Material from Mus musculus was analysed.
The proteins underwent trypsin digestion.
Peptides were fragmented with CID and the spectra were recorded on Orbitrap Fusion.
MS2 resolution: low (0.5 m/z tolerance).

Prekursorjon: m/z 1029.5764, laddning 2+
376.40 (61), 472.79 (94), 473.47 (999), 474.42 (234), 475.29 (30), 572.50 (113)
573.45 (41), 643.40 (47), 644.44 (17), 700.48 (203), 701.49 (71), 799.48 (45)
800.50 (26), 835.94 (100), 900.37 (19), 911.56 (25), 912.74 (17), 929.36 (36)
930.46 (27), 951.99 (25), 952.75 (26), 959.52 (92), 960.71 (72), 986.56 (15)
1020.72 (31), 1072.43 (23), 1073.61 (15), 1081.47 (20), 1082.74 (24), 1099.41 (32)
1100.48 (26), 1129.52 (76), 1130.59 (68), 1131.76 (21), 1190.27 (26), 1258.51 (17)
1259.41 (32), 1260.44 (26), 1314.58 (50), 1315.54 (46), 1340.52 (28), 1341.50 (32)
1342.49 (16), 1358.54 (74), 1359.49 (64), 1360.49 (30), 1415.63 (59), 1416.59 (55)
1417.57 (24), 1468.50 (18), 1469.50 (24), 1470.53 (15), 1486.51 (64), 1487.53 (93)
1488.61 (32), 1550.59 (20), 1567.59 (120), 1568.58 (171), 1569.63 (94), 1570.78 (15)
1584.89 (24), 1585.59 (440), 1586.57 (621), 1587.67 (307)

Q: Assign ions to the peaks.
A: 376.40: y1, 473.47: y2, 572.50: y3, 700.48: y5, 799.48: y6, 959.52: y7, 1072.43: y8, 1129.52: y9, 1314.58: y11, 929.36: b9, 986.56: b10, 1099.41: b11, 1259.41: b12, 1358.54: b13, 1486.51: b15, 1585.59: b16, 911.56: b9-H2O, 1081.47: b11-H2O, 1340.52: b13-H2O, 1341.50: b13-NH3, 1469.50: b15-NH3, 1567.59: b16-H2O, 1568.58: b16-NH3, 474.42: y2 M+1, 573.45: y3 M+1, 701.49: y5 M+1, 800.50: y6 M+1, 912.74: b9-H2O M+1, 930.46: b9 M+1, 960.71: y7 M+1, 1073.61: y8 M+1, 1100.48: b11 M+1, 1130.59: y9 M+1, 1260.44: b12 M+1, 1315.54: y11 M+1, 1342.49: b13-NH3 M+1, 1359.49: b13 M+1, 1470.53: b15-NH3 M+1, 1569.63: b16-NH3 M+1

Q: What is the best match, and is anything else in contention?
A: LTLSEVTGQGLC[Carbamidomethyl]VGAVPK[TMT6plex]
Estimated probability: 99%

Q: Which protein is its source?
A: MLV-related proviral Env polyprotein (P10404), residues 345 to 362 (other genes whose proteins hold it: 9).

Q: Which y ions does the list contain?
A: y1, y2, y3, y5, y6, y7, y8, y9 and y11.

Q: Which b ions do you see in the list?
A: b9, b10, b11, b12, b13, b15 and b16.